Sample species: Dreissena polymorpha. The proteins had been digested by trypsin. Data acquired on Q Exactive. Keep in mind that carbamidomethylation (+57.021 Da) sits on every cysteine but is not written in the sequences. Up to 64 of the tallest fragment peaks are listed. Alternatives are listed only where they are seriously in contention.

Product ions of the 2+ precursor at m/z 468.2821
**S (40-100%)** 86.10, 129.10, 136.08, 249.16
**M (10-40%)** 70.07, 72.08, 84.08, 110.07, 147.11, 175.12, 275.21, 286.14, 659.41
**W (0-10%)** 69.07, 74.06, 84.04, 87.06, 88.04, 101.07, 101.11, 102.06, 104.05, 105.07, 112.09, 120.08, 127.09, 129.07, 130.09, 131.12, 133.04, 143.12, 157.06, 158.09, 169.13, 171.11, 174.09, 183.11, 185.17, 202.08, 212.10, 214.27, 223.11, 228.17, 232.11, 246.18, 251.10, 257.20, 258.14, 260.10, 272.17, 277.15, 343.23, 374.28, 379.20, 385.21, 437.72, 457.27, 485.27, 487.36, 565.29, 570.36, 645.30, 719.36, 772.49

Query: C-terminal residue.
It is lysine (K).

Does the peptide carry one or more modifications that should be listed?
No modification to report.

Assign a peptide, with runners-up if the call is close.
* YLGDIVKK (near certain)

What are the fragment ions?
L/I immonium 86.10 | Y immonium 136.08 | y1-18 129.10 | a2 249.16 | K-17 immonium 84.08 | y6 659.41 | y1 147.11 | int LGD 286.14 | V immonium 72.08 | y2 275.21 | y1-17 130.09 | D immonium 88.04 | int GDIV 385.21 | int VK 228.17 | y7 772.49 | b2 277.15 | y4 487.36 | y2-18 257.20 | int LG 171.11 | y3 374.28 | K immonium 101.11 | int LG-28 143.12

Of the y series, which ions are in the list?
y1, y2, y3, y4, y6 and y7.

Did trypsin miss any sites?
1 missed: after K7.